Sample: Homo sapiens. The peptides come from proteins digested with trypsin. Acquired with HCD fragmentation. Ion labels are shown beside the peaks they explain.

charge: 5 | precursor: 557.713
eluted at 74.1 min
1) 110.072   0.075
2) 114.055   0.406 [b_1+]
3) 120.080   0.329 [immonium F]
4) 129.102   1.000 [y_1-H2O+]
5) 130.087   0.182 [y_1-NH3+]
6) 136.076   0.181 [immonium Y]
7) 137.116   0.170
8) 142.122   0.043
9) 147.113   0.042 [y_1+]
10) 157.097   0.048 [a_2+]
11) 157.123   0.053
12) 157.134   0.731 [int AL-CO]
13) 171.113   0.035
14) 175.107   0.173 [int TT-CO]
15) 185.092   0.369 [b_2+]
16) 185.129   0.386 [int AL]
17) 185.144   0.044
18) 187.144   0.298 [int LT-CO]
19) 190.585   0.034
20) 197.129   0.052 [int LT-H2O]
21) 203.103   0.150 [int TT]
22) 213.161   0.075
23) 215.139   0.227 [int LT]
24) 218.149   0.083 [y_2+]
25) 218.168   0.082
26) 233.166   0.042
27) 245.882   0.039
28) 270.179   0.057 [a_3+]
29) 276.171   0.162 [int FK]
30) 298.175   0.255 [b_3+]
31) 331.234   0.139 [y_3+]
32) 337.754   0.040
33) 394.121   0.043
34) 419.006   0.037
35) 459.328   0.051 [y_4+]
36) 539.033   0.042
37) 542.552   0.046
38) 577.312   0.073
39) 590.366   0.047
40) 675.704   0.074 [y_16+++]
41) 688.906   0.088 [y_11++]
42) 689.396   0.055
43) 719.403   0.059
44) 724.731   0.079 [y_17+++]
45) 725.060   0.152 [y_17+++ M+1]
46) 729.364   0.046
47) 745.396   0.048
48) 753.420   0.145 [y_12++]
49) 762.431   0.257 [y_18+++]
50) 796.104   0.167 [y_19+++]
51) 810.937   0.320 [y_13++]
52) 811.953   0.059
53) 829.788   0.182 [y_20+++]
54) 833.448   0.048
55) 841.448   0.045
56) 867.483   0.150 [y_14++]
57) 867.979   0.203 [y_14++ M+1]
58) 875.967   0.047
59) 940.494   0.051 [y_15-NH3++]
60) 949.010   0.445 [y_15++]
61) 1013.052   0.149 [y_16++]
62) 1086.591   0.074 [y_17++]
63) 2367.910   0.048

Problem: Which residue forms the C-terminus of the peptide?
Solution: Lysine, K.

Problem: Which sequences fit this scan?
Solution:
* [+42.0106]-AALTTLFKYIDENQDRYIKKLAK, very strong, 99%